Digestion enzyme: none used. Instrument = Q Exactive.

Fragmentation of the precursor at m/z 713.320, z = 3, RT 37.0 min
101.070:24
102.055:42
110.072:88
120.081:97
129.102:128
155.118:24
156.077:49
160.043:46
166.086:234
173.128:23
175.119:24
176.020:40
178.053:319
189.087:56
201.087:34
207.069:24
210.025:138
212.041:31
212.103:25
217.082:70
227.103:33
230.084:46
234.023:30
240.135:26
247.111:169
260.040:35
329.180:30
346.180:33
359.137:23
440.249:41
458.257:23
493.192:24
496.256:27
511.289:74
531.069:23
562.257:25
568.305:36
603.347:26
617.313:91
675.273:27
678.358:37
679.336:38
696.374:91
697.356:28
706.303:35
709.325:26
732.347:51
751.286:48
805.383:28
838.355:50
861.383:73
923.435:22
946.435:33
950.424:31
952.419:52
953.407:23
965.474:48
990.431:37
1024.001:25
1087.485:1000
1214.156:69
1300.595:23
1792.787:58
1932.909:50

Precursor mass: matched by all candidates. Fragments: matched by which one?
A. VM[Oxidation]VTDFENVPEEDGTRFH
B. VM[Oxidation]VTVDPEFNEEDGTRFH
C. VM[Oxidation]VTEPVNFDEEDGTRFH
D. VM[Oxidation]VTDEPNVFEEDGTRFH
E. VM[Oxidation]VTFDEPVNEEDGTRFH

Candidate A: VM[Oxidation]VTDFENVPEEDGTRFH. Totals of matched b and y ions: 15 for A, 9 for B, 9 for C, 10 for D and 12 for E.

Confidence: firm
Labelled peaks: y9 (1087.485), b2 (247.111), Imm-F (120.081), y5 (617.313), Imm-H (110.072), y7 (861.383), internal TD (217.082), y15 (1792.787), internal TD-CO (189.087), b8 (952.419), y6 (732.347), b7 (838.355), y1 (156.077), Imm-E (102.055), y8 (990.431), y16 2+ (946.435), b3 (346.180), internal PE (227.103), b6 (709.325), b5 (562.257), internal TDFE (493.192), y11 (1300.595)